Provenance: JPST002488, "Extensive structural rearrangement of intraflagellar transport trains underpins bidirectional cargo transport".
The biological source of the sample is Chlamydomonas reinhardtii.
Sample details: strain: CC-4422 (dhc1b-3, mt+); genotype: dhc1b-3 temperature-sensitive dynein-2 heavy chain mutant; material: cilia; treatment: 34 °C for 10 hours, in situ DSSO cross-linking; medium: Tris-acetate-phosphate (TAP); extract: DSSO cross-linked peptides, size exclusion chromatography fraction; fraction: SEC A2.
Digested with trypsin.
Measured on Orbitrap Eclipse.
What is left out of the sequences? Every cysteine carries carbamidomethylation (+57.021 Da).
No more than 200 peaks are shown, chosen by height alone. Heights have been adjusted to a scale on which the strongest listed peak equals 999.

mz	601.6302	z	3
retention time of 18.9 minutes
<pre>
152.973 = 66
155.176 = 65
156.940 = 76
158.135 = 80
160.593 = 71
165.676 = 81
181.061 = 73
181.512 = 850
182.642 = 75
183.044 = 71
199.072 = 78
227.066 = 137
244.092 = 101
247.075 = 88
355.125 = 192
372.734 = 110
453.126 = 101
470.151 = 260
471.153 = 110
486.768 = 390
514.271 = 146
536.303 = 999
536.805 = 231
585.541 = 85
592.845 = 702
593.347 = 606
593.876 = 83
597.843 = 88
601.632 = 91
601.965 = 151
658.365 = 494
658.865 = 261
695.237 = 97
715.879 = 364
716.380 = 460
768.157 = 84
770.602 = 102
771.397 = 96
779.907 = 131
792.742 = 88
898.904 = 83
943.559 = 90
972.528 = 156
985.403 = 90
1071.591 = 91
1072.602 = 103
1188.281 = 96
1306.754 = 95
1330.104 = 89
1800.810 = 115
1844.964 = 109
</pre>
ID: EDQDMIVNDIRPVMK [probable, 90%]
Elemental formula: C75H127N21O26S2
Monoisotopic mass: 1801.8703 Da
Precursor mass error: -0.8 ppm
Matched intensity: 65%
Cleavages seen: 6 of 14
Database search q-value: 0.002
Precursor neutral mass: 1801.869 Da
Matched peaks:
536.30 y9^2+
592.85 y10^2+
593.35 y10^2+ iso1
658.37 y11^2+
716.38 y12^2+ iso1
486.77 y8^2+
715.88 y12^2+
658.87 y11^2+ iso1
470.15 b4-H2O
536.81 y9^2+ iso1
355.13 b3-H2O
972.53 y8
601.97 p^3+ iso1
227.07 b2-H2O
779.91 y13^2+
471.15 b4-H2O iso1
1072.60 y9 iso1
244.09 DQ internal
771.40 y13-NH3^2+
1071.59 y9
601.63 p^3+
247.08 DM internal